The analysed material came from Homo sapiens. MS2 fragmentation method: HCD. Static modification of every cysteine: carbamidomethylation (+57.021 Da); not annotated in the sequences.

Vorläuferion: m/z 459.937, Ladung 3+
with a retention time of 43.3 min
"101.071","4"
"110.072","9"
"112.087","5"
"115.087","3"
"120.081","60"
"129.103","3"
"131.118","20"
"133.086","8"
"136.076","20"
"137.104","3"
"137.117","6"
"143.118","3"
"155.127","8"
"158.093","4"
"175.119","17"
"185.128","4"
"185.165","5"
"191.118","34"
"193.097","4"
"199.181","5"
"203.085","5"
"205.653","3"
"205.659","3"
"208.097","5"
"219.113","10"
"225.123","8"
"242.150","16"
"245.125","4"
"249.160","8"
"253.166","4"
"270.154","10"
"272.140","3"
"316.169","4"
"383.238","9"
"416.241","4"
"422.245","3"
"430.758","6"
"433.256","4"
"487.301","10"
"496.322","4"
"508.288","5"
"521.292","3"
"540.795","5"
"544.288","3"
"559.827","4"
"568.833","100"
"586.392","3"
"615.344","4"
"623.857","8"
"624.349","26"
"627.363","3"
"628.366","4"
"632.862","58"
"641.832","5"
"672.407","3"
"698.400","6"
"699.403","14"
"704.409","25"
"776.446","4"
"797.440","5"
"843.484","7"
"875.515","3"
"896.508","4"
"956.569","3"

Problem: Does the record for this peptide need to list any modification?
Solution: No modifications to list.

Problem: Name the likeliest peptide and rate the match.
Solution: IQYIRPVFVSR
Posterior probability: 99%
Could also be: -

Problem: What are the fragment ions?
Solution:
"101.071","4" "imm(Q)"
"110.072","9" "?"
"112.087","5" "imm(R-NH3)"
"115.087","3" "?"
"120.081","60" "imm(F)"
"129.103","3" "?"
"131.118","20" "?"
"133.086","8" "?"
"136.076","20" "imm(Y)"
"137.104","3" "?"
"137.117","6" "?"
"143.118","3" "?"
"155.127","8" "?"
"158.093","4" "y1-NH3"
"175.119","17" "y1"
"185.128","4" "?"
"185.165","5" "?"
"191.118","34" "?"
"193.097","4" "?"
"199.181","5" "?"
"203.085","5" "?"
"205.653","3" "?"
"205.659","3" "?"
"208.097","5" "?"
"219.113","10" "?"
"225.123","8" "b2-NH3"
"242.150","16" "b2"
"245.125","4" "y2-NH3"
"249.160","8" "?"
"253.166","4" "?"
"270.154","10" "?"
"272.140","3" "?"
"316.169","4" "?"
"383.238","9" "?"
"416.241","4" "?"
"422.245","3" "y7-NH3^2"
"430.758","6" "y7^2"
"433.256","4" "internal-YIR"
"487.301","10" "y8^2"
"496.322","4" "?"
"508.288","5" "y4"
"521.292","3" "?"
"540.795","5" "?"
"544.288","3" "?"
"559.827","4" "y9-H2O^2"
"568.833","100" "y9^2"
"586.392","3" "?"
"615.344","4" "?"
"623.857","8" "y10-H2O^2"
"624.349","26" "y10-NH3^2"
"627.363","3" "?"
"628.366","4" "?"
"632.862","58" "y10^2"
"641.832","5" "?"
"672.407","3" "?"
"698.400","6" "?"
"699.403","14" "?"
"704.409","25" "y6"
"776.446","4" "?"
"797.440","5" "?"
"843.484","7" "y7-NH3"
"875.515","3" "?"
"896.508","4" "?"
"956.569","3" "y8-NH3"

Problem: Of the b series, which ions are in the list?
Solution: b2.

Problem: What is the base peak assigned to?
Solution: Identity of m/z 568.833: y9^2 - the last 9 residues (YIRPVFVSR), charge 2+.

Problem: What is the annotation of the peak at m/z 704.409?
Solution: It is y6 at m/z 704.409: the last 6 residues (PVFVSR), charge 1+.

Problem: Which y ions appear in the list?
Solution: y1, y4, y6, y7, y8, y9 and y10.